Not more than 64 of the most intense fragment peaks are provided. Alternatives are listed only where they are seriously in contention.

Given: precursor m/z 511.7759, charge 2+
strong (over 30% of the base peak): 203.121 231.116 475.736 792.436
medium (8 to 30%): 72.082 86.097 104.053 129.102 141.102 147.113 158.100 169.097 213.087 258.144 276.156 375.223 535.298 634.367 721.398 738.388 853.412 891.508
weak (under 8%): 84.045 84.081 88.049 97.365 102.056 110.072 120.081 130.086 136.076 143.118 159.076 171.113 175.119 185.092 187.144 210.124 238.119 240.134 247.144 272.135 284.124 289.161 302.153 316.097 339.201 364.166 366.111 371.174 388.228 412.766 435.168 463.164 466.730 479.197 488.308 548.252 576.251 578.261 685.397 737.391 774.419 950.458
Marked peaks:
y(1) +R	175.12
y(2) +N	289.16
y(3) +V	388.23
y(4) +F	535.30
y(5) +V	634.37
y(6) +S	721.40
y(7) +A	792.44
y(8) +V	891.51
b(2) +MV	231.12
b(3) +A	302.15
y(2)-NH3	272.14
y(7)-H2O	774.42
b(4)-H2O	371.17
a(2)	203.12
internal VA-CO	143.12
internal AS	159.08
internal VA	171.11
internal VAS-H2O	240.13
internal VF	247.14
internal VAS	258.14
imm V	72.08
imm M	104.05
imm F	120.08
Candidate: MVASVFVNR
Probability correct: 0.99
Modified residues: none | Elemental formula: C45H75N13O12S | Mass error: -0.6 ppm | Explained intensity: 54% | Backbone bonds with an ion: 8 of 8 | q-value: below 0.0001 | Measured neutral mass: 1021.537 Da

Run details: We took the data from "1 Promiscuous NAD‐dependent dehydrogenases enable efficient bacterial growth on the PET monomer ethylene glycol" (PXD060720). Organism(s): Paracoccus denitrificans SD1. The sample: material: cells. Protein digestion was performed with trypsin. Instrument: Orbitrap Exploris 480, HCD.